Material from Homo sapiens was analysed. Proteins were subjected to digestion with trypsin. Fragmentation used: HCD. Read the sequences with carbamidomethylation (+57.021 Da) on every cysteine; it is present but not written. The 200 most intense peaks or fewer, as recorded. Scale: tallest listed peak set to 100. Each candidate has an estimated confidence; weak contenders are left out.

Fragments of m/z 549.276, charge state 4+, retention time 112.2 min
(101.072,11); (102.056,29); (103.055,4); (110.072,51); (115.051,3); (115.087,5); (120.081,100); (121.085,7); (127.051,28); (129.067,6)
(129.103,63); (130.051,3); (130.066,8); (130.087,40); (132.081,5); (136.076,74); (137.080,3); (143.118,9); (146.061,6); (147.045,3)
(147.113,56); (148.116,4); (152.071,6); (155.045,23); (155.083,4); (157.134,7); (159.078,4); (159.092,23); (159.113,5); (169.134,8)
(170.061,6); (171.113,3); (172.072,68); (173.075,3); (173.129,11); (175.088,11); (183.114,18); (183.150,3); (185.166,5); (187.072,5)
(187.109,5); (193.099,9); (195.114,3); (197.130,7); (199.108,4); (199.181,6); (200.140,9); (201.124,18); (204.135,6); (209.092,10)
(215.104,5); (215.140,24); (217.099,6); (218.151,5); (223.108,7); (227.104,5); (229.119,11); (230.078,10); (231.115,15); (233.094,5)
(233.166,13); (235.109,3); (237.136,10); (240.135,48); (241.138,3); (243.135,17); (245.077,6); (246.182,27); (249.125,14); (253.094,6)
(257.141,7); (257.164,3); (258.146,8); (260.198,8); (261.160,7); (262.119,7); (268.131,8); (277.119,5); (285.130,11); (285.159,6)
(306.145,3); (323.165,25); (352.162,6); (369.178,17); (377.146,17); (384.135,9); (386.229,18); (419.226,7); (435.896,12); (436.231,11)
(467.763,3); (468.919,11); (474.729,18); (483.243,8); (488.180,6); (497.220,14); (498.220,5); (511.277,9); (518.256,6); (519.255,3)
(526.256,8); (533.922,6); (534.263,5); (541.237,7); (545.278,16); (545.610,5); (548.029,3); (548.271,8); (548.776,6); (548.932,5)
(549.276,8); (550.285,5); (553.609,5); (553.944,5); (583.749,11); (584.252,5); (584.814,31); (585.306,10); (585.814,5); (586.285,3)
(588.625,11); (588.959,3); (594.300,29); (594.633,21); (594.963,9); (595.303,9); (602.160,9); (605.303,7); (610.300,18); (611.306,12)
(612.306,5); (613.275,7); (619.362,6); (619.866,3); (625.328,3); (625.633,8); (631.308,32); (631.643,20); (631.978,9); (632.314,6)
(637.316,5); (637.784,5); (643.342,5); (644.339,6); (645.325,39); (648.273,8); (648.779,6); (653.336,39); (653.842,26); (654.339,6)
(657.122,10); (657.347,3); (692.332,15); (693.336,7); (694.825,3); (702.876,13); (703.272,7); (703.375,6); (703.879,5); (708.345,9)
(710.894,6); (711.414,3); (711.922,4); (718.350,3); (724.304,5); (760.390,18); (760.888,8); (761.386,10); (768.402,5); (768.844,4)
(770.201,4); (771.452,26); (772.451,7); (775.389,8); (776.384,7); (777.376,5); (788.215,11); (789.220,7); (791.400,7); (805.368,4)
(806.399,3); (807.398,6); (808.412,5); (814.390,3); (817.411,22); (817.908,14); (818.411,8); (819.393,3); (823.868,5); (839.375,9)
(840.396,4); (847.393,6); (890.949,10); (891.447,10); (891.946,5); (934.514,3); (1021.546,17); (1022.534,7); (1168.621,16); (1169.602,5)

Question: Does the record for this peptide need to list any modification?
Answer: Nope.

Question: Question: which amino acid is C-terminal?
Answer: Lysine, K.

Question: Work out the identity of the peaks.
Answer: 102.056 is immonium E, 110.072 is immonium H, 120.081 is immonium F, 121.085 is immonium F isotope, 129.103 is y1-H2O, 130.087 is y1-NH3, 136.076 is immonium Y, 137.080 is immonium Y isotope, 147.113 is y1, 148.116 is y1 isotope, 155.045 is b2-NH3, 172.072 is b2, 173.075 is b2 isotope, 187.109 is internal DV-CO, 215.104 is internal DV, 215.140 is internal LE-CO, 217.099 is internal FS-H2O, 230.078 is internal ND, 235.109 is internal FS, 237.136 is internal VH, 243.135 is internal LE, 246.182 is y2, 249.125 is internal EF-CO, 257.164 is a3, 262.119 is internal FN, 268.131 is b3-NH3, 277.119 is internal EF, 285.159 is b3, 352.162 is internal DVH, 377.146 is internal FND, 386.229 is y7^2, 435.896 is y11^3, 436.231 is y11^3 isotope, 467.763 is y8^2, 468.919 is y12^3, 511.277 is y9^2, 545.278 is y14^3, 545.610 is y14^3 isotope, 549.276 is p^4, 584.814 is y10^2, 594.300 is y15^3, 594.633 is y15^3 isotope, 594.963 is y15^3 2nd isotope, 637.316 is y16^3, 644.339 is y11-H2O^2, 653.336 is y11^2, 653.842 is y11^2 isotope, 654.339 is y11^2 2nd isotope, 702.876 is y12^2, 703.375 is y12^2 isotope, 703.879 is y12^2 2nd isotope, 760.390 is y13^2, 760.888 is y13^2 isotope, 761.386 is y13^2 2nd isotope, 771.452 is y7, 772.451 is y7 isotope, 808.412 is y14-H2O^2, 817.411 is y14^2, 817.908 is y14^2 isotope, 818.411 is y14^2 2nd isotope, 890.949 is y15^2, 891.447 is y15^2 isotope, 891.946 is y15^2 2nd isotope, 934.514 is y8, 1021.546 is y9, 1168.621 is y10

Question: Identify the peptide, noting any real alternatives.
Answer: GNLEFNDVHFSYPSRANVK
Probability: 99%

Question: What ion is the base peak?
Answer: The peak at m/z 120.081 is the ion immonium F, which here means the immonium ion of phenylalanine.

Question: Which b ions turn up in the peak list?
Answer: b2 and b3.

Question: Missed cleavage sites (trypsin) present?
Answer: 1 in total, after R15.